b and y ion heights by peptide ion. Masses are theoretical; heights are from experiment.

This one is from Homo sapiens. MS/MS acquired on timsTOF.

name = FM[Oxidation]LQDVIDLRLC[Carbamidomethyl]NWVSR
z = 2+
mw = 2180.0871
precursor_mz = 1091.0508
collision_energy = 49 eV
m/z RelativeIntensity assignment
863.433 701 b7
934.456 714 y7
1090.557 792 y8
1091.544 909 b9
1360.729 1000 b11
$$$$

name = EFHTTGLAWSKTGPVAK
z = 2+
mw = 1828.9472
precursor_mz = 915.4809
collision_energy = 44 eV
m/z RelativeIntensity assignment
414.177 1000 b3
414.271 291 y4
515.225 299 b4
572.340 496 y6
616.273 677 b5
673.294 386 b6
700.435 378 y7
786.378 315 b7
787.467 575 y8
857.415 299 b8
973.547 252 y9
1043.495 299 b9
1044.584 630 y10
1157.668 677 y11
1214.689 606 y12
1258.621 362 b11
1315.737 331 y13
1416.691 244 b13
1416.785 394 y14
$$$$

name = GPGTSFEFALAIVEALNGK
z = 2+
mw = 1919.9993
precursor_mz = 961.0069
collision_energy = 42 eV
m/z RelativeIntensity assignment
313.151 343 b4
318.177 441 y3
400.183 476 b5
431.261 555 y4
502.298 122 y5
547.251 504 b6
631.341 295 y6
676.294 1000 b7
730.409 217 y7
823.362 536 b8
843.493 252 y8
894.399 244 b9
914.531 256 y9
1007.483 626 b10
1027.615 165 y10
1078.520 236 b11
1098.652 185 y11
1191.604 429 b12
1245.720 193 y12
1290.673 102 b13
1374.763 520 y13
1419.715 138 b14
1490.753 173 b15
1521.831 465 y14
1603.837 165 b16
$$$$

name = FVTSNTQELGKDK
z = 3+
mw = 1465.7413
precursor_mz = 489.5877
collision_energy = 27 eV
m/z RelativeIntensity assignment
247.144 152 b2
348.192 437 b3
390.235 278 y3
447.256 378 y4
459.748 304 y8++
516.770 433 y9++
549.267 285 b5
560.286 396 y10++
560.340 144 y5
610.810 1000 y11++
650.314 311 b6
660.344 341 y12++
660.825 385 b12++
689.383 444 y6
778.373 267 b7
817.441 448 y7
907.416 144 b8
918.489 141 y8
1032.532 182 y9
1119.564 582 y10
1220.612 311 y11
$$$$

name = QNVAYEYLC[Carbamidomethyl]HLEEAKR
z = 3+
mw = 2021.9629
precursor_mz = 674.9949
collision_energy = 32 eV
m/z RelativeIntensity assignment
243.109 251 b2
303.214 297 y2
342.177 281 b3
374.251 287 y3
413.214 205 b4
441.743 376 y7++
503.294 281 y4
521.759 263 y8++
576.278 217 b5
578.301 514 y9++
632.336 321 y5
659.832 291 y10++
705.320 242 b6
724.354 532 y11++
745.420 125 y6
805.885 1000 y12++
841.404 923 y13++
882.479 171 y7
890.938 413 y14++
947.959 771 y15++
1042.510 125 y8
1155.594 131 y9
$$$$

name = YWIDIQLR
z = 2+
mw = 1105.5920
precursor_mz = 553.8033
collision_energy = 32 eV
m/z RelativeIntensity assignment
288.203 119 y2
350.150 46 b2
416.262 85 y3
529.346 212 y4
578.261 98 b4
644.373 535 y5
691.345 63 b5
757.457 1000 y6
819.404 81 b6
943.536 77 y7
$$$$

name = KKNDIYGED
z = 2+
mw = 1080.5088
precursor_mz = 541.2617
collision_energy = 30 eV
m/z RelativeIntensity assignment
257.197 115 b2
263.087 247 y2
320.109 365 y3
371.240 225 b3
483.172 790 y4
486.267 245 b4
596.256 158 y5
599.351 900 b5
711.283 95 y6
762.414 1000 b6
819.436 767 b7
825.326 81 y7
948.479 231 b8
953.421 51 y8
$$$$

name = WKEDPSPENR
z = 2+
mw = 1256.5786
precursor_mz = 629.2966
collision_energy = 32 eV
m/z RelativeIntensity assignment
289.162 162 y2
315.182 115 b2
418.204 146 y3
444.224 241 b3
515.257 196 y4
559.251 727 b4
602.289 47 y5
656.304 37 b5
699.342 1000 y6
743.336 97 b6
814.369 391 y7
943.412 433 y8
969.431 51 b8
1071.506 178 y9
1083.474 53 b9
$$$$

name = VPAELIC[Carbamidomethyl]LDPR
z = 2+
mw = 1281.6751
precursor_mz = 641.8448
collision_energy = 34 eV
m/z RelativeIntensity assignment
272.172 1000 y2
397.208 147 b4
500.283 103 y4
510.292 271 b5
623.376 214 b6
660.313 287 y5
773.397 195 y6
783.407 190 b7
886.482 280 y7
1011.518 195 b9
1015.524 127 y8
1086.561 166 y9
1183.614 55 y10
$$$$